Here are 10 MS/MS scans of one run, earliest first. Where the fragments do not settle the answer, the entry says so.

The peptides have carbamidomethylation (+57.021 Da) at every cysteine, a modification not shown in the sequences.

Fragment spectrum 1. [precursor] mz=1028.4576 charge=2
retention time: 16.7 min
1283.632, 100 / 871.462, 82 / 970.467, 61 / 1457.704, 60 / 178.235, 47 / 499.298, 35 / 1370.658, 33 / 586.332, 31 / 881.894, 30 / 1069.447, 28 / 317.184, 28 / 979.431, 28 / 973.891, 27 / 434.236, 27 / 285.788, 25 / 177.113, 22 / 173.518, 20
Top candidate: S[+79.9663]SSKESSPNSNPSTSPGGIR
Reliability: 35%
Other possibilities: SSS[+79.9663]KESSPNSNPSTSPGGIR (prob. 30%); SS[+79.9663]SKESSPNSNPSTSPGGIR (prob. 25%)
Protein: 5'-AMP-activated protein kinase subunit gamma-2 (Prkag2, Q91WG5)
Measured neutral mass: 2054.901 Da
Peak annotations, taking the likeliest candidate: {"y5": 499.298, "y6": 586.332, "y9": 871.462, "y13": 1283.632, "y14": 1370.658, "y15": 1457.704}

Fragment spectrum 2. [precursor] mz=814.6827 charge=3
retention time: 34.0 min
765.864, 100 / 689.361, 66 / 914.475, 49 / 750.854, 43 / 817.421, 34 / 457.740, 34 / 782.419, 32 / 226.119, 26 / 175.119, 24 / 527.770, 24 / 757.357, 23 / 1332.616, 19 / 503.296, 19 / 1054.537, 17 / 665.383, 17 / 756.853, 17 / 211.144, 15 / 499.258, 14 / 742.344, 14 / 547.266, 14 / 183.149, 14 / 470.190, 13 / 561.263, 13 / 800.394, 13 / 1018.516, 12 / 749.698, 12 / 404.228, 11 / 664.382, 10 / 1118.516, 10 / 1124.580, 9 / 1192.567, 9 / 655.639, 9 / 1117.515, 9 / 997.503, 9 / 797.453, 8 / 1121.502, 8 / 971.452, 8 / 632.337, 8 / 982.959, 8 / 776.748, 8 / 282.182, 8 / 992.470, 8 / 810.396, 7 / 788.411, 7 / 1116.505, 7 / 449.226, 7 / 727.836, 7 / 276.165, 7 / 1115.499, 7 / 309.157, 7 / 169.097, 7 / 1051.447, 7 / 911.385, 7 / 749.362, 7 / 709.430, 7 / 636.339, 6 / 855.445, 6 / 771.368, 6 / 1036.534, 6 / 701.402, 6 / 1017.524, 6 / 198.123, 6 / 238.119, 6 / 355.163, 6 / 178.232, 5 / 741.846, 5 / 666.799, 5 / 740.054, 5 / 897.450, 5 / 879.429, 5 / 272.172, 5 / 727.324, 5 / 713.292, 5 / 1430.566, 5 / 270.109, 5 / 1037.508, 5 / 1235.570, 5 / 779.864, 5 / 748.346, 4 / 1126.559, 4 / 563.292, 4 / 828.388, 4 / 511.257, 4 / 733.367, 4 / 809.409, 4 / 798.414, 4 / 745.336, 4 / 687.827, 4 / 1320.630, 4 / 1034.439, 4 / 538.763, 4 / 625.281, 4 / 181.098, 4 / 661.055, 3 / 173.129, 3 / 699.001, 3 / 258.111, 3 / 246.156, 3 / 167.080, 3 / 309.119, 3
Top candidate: LPAPQEDTAS[+79.9663]EAGT[+79.9663]PQGEVQTR
Reliability: 65%
Other possibilities: LPAPQEDT[+79.9663]ASEAGT[+79.9663]PQGEVQTR (prob. 30%)
Protein: RNA-binding protein Raly (Raly, Q64012)
Measured neutral mass: 2441.026 Da
Peak annotations, taking the likeliest candidate: {"y1": 175.119, "y2": 276.165, "y3": 404.228, "y4": 503.296, "y5": 632.337, "y6": 689.361, "y7": 817.421, "y8": 914.475, "y8^2+": 457.740, "b2": 211.144, "b3": 282.182, "b6": 636.339, "y7-NH3": 800.394, "y8-NH3": 897.450, "y8-NH3^2+": 449.226, "y9-H3PO4": 997.503, "y9-H3PO4^2+": 499.258, "y10-H3PO4": 1054.537, "y10-H3PO4^2+": 527.770, "y11-H3PO4^2+": 563.292, "b10-H3PO4": 992.470, "a2": 183.149, "int. EAG": 258.111, "int. PQE": 355.163, "int. PQED": 470.190, "int. PQGEV": 511.257}

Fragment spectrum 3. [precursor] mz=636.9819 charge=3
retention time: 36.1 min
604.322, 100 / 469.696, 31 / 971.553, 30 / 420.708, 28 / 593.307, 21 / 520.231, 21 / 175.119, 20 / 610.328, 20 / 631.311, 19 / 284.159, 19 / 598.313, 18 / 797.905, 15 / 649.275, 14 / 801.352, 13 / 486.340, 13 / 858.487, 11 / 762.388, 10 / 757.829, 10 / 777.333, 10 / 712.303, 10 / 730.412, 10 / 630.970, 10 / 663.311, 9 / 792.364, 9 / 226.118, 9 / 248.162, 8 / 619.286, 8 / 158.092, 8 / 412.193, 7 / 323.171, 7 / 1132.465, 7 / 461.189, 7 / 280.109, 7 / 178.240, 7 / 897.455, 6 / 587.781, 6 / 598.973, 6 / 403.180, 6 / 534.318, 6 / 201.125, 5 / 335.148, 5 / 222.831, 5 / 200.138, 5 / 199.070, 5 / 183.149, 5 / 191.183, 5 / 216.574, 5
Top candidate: GRRQS[+79.9663]GTDLQEDVIVR
Reliability: 85%
Other possibilities: GRRQSGT[+79.9663]DLQEDVIVR (prob. 5%)
Explained intensity: 49%
Protein: Unconventional myosin-IXa (Myo9a, Q8C170)
Measured neutral mass: 1907.924 Da
Peak annotations, taking the likeliest candidate: {"y1": 175.119, "y4": 486.340, "y6": 730.412, "y8": 971.553, "b8^2+": 469.696, "b12^2+": 712.303, "y1-NH3": 158.092, "b5-H3PO4^2+": 284.159, "b7-H2O^2+": 403.180, "b8-H3PO4^2+": 420.708, "b12-H3PO4^2+": 663.311, "p-H3PO4^3+": 604.322, "p-NH3^3+": 631.311}

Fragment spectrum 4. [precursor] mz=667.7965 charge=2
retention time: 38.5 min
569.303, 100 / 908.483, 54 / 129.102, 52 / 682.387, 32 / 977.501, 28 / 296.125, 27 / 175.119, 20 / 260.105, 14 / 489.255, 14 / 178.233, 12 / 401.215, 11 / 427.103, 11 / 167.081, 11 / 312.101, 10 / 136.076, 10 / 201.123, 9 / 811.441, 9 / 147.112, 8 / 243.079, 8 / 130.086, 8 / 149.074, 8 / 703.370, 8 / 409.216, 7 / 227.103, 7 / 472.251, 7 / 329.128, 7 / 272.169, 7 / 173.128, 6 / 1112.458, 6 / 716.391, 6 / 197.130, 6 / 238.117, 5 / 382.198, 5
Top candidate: MQS[+79.9663]PELPAPER
Reliability: 99%
Other possibilities: none found
Explained intensity: 59%
Protein: Protein scribble homolog (Scrib, Q80U72)
Measured neutral mass: 1333.578 Da
Peak annotations: {"y1": 175.119, "y3": 401.215, "y4": 472.251, "y5": 569.303, "y6": 682.387, "y8": 908.483, "b2": 260.105, "b3": 427.103, "y9-H3PO4": 977.501, "y9-H3PO4^2+": 489.255, "b2-NH3": 243.079, "b3-H3PO4": 329.128, "int. PE": 227.103}

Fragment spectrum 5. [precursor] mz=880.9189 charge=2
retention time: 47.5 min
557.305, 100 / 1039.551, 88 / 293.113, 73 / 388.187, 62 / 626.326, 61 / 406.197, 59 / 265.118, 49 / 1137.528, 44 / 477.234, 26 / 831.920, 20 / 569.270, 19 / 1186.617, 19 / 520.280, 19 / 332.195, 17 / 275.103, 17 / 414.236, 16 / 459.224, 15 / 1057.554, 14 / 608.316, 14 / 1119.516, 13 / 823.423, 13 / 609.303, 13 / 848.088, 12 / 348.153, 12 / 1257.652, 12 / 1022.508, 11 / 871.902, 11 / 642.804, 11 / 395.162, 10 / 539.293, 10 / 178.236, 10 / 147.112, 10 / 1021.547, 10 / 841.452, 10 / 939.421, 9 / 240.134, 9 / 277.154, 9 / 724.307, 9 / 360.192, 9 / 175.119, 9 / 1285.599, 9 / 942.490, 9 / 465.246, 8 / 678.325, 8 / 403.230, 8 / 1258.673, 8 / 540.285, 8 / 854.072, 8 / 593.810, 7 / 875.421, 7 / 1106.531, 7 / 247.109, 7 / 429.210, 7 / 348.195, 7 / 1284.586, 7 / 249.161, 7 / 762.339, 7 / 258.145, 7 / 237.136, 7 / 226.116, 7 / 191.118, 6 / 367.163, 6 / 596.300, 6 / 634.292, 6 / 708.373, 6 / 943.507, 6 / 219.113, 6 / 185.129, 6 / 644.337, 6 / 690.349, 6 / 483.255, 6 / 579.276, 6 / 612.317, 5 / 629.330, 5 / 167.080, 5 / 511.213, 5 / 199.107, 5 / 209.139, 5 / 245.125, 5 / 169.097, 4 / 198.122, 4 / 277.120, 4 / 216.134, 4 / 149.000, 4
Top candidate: EYLAFPTSKS[+79.9663]PGAGQK
Reliability: 90%
Other possibilities: EYLAFPTS[+79.9663]KSPGAGQK (prob. 5%)
Explained intensity: 75%
Protein: Sphingomyelin phosphodiesterase 3 (Smpd3, Q9JJY3)
Measured neutral mass: 1759.823 Da
Peak annotations, taking the likeliest candidate: {"y1": 147.112, "y3": 332.195, "y4": 403.230, "y6": 557.305, "y7": 724.307, "y9": 939.421, "y11": 1137.528, "y11^2+": 569.270, "y12": 1284.586, "y12^2+": 642.804, "y13^2+": 678.325, "b2": 293.113, "b3": 406.197, "b4": 477.234, "y2-NH3": 258.145, "y6-NH3": 540.285, "y7-H3PO4": 626.326, "y9-H3PO4": 841.452, "y10-H3PO4": 942.490, "y11-H3PO4": 1039.551, "y11-H2O": 1119.516, "y11-H3PO4^2+": 520.280, "y12-H3PO4": 1186.617, "y12-H3PO4^2+": 593.810, "y12-NH3^2+": 634.292, "y13-H3PO4": 1257.652, "y13-H3PO4^2+": 629.330, "b2-H2O": 275.103, "b3-H2O": 388.187, "b4-H2O": 459.224, "a2": 265.118, "p-H3PO4^2+": 831.920, "p-H2O^2+": 871.902, "int. LA": 185.129, "int. AF-CO": 191.118, "int. SK-H2O": 198.122, "int. PT": 199.107, "int. SK": 216.134, "int. AF": 219.113, "int. PGA": 226.116, "int. YL-CO": 249.161, "int. YL": 277.154, "int. PTSK": 414.236, "y12 iso1": 1285.599}

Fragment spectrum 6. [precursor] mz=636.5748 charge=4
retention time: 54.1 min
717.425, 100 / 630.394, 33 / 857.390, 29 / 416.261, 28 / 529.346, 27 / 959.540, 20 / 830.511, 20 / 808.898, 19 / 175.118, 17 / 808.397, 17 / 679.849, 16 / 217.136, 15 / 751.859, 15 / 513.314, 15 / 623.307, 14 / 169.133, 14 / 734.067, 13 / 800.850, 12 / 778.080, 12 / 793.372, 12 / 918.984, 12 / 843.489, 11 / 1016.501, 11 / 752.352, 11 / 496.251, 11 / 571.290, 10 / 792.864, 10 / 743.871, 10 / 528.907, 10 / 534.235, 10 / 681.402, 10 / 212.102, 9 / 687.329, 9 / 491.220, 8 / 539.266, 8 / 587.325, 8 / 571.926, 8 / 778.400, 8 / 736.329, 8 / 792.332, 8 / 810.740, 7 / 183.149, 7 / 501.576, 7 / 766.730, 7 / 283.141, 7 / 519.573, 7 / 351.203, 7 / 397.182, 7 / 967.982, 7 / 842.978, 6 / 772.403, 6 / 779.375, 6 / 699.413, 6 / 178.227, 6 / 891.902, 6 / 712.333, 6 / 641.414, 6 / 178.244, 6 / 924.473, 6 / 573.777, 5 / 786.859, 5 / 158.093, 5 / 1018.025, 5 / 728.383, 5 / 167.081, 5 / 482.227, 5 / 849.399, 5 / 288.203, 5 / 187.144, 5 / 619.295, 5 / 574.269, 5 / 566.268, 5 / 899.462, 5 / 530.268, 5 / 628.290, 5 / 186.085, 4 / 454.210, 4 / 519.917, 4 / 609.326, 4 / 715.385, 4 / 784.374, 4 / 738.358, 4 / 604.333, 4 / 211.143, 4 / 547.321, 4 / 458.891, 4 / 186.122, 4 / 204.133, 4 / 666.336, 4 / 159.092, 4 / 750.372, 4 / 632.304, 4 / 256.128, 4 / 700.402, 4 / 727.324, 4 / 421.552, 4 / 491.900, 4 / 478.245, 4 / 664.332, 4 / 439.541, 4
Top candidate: IPNANVSGSHRGS[+79.9663]VQELSTIQIR
Reliability: 50%
Other possibilities: IPNANVSGS[+79.9663]HRGSVQELSTIQIR (prob. 25%); IPNANVS[+79.9663]GSHRGSVQELSTIQIR (prob. 20%)
Protein: A-type voltage-gated potassium channel KCND2 (Kcnd2, Q9Z0V2)
Measured neutral mass: 2542.270 Da
Peak annotations, taking the likeliest candidate: {"y1": 175.118, "y2": 288.203, "y3": 416.261, "y4": 529.346, "y5": 630.394, "y6": 717.425, "y7": 830.511, "y8": 959.540, "y16^2+": 924.473, "y17^2+": 967.982, "y22^3+": 810.740, "b2": 211.143, "b6": 609.326, "b15^2+": 792.864, "b15^3+": 528.907, "b16^2+": 857.390, "b16^3+": 571.926, "y1-NH3": 158.093, "y6-H2O": 699.413, "y6-NH3": 700.402, "y17-H3PO4^2+": 918.984, "b14-H3PO4^2+": 679.849, "b15-H3PO4^2+": 743.871, "b16-H3PO4^2+": 808.397, "a2": 183.149, "p-NH3^4+": 632.304, "int. NA": 186.085, "int. PN": 212.102, "int. PNA": 283.141, "int. PNAN": 397.182, "int. PNANV": 496.251, "b15^2+ iso1": 793.372, "b16-H3PO4^2+ iso1": 808.898}

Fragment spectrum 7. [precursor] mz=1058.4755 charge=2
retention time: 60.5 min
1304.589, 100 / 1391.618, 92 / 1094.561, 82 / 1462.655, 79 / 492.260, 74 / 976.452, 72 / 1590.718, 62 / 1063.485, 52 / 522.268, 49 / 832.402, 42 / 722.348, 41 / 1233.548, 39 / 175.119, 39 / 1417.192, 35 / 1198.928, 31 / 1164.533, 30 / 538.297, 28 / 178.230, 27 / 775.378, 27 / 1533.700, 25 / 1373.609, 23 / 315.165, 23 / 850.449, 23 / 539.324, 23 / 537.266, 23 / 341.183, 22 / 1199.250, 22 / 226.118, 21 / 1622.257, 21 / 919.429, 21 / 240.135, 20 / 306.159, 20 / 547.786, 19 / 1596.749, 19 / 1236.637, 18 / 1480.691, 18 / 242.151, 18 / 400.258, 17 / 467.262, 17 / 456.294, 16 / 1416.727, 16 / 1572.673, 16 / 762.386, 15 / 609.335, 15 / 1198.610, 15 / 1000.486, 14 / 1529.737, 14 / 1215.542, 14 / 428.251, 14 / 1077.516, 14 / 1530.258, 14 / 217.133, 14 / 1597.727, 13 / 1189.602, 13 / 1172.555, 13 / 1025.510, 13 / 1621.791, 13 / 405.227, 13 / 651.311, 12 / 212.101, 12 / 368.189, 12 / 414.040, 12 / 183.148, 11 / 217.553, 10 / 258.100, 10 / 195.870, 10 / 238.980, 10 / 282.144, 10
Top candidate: SGLGLGAASAS[+79.9663]TSGSGPADSVMR
Reliability: 98%
Other possibilities: none found
Explained intensity: 54%
Protein: Microtubule-associated protein 6 (Map6, Q7TSJ2)
Measured neutral mass: 2114.936 Da
Peak annotations: {"y1": 175.119, "y2": 306.159, "y3": 405.227, "y4": 492.260, "y7": 775.378, "y8": 832.402, "y9": 919.429, "y10": 976.452, "y11": 1063.485, "y12": 1164.533, "b4": 315.165, "b5": 428.251, "y13-H3PO4": 1233.548, "y14-H3PO4": 1304.589, "y15-H3PO4": 1391.618, "y16-H3PO4": 1462.655, "y17-H3PO4": 1533.700, "y18-H3PO4": 1590.718, "b3-H2O": 240.135, "b6-H2O": 467.262, "b7-H2O": 538.297, "b8-H2O": 609.335, "a5": 400.258, "int. GPA": 226.118, "int. LGA": 242.151}

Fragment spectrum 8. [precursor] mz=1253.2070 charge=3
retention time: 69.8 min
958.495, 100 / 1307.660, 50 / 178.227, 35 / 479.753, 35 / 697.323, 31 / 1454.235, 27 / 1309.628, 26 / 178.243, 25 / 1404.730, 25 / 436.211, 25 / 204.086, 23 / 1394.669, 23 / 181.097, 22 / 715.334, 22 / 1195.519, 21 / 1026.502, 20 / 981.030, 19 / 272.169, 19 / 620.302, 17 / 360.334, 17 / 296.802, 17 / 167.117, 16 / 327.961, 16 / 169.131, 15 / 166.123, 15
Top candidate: TAEDAGVAYPSVEDSQEVCTTSFSTS[+79.9663]PPSQLSSSR
Reliability: 35%
Other possibilities: TAEDAGVAYPSVEDSQEVCTTSFS[+79.9663]TSPPSQLSSSR (prob. 10%); another sequence or form (prob. 55%)
Measured neutral mass: 3756.599 Da
Peak annotations, taking the likeliest candidate: {"y4": 436.211, "y9": 958.495, "y9^2+": 479.753, "b8": 715.334, "b8-H2O": 697.323}

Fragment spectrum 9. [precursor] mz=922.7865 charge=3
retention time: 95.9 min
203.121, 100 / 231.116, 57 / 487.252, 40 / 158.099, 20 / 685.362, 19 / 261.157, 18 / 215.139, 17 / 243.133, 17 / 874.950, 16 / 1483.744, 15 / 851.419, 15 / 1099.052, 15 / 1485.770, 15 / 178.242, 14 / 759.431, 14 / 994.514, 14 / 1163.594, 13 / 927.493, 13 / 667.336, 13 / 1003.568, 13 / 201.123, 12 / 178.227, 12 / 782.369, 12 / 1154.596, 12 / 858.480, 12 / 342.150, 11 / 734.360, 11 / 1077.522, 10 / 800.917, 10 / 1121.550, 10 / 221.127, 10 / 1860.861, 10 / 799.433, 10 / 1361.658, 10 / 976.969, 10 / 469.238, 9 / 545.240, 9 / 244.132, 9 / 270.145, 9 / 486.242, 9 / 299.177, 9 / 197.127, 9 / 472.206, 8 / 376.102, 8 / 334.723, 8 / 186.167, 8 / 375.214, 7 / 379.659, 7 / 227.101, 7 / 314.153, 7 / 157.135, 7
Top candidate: MVIENDLSGLIDFTRLPS[+79.9663]PTPENK
Reliability: 80%
Other possibilities: MVIENDLSGLIDFTRLPSPT[+79.9663]PENK (prob. 5%); another sequence or form (prob. 15%)
Protein: Disabled homolog 2-interacting protein (Dab2ip, Q3UHC7)
Measured neutral mass: 2765.338 Da
Peak annotations, taking the likeliest candidate: {"y2": 261.157, "y4": 487.252, "y4^2+": 244.132, "y6": 685.362, "b2": 231.116, "y4-H2O": 469.238, "y6-H2O": 667.336, "y8-H3PO4": 851.419, "y13-H3PO4": 1483.744, "y13-H2O^2+": 782.369, "y17-H3PO4^2+": 927.493, "a2": 203.121, "int. LS": 201.123, "int. IE-CO": 215.139, "int. PE": 227.101, "int. IE": 243.133, "int. IEND": 472.206}

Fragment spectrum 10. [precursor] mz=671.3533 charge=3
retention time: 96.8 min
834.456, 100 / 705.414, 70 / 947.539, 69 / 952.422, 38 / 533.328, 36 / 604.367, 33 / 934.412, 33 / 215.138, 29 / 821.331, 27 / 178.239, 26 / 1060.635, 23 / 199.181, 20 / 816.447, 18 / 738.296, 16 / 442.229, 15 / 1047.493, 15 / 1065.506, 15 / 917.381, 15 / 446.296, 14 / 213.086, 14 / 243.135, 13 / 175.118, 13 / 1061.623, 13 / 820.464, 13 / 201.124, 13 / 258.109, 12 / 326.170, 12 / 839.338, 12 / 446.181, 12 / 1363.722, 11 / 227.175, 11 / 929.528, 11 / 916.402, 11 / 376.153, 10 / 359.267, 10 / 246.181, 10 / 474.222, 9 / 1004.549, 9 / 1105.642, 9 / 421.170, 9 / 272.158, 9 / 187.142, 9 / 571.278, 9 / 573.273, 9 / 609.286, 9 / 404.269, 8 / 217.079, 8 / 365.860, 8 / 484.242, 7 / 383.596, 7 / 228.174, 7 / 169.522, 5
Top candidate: TSEQYETLLIETASSLVK
Reliability: 99%
Other possibilities: none found
Explained intensity: 70%
Protein: A-kinase anchor protein 5 (Akap5, D3YVF0)
Measured neutral mass: 2011.038 Da
Peak annotations: {"y2": 246.181, "y3": 359.267, "y4": 446.296, "y5": 533.328, "y6": 604.367, "y7": 705.414, "y8": 834.456, "y9": 947.539, "y10": 1060.635, "b6": 738.296, "b7": 839.338, "b8": 952.422, "b9": 1065.506, "y4-NH3^2+": 215.138, "y8-H2O": 816.447, "y9-H2O": 929.528, "b7-H2O": 821.331, "b8-H2O": 934.412, "b9-H2O": 1047.493, "int. LL-CO": 199.181, "int. SL": 201.124, "int. LL": 227.175, "int. IE": 243.135, "int. EQ": 258.109, "int. EQY": 421.170}

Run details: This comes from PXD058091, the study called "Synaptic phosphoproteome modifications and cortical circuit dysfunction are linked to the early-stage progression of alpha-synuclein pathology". Sample species: Mus musculus. Conditions of this sample: strain: C57; material: sensorimotor cortex homogenate; treatment: alpha-synuclein preformed fibrils; time: 3 months post-injection; extract: phosphopeptide enrichment (PolyMAC). Digestion protease: trypsin. The peptide ions were fragmented by HCD; the mass spectrometer was Orbitrap Fusion Lumos.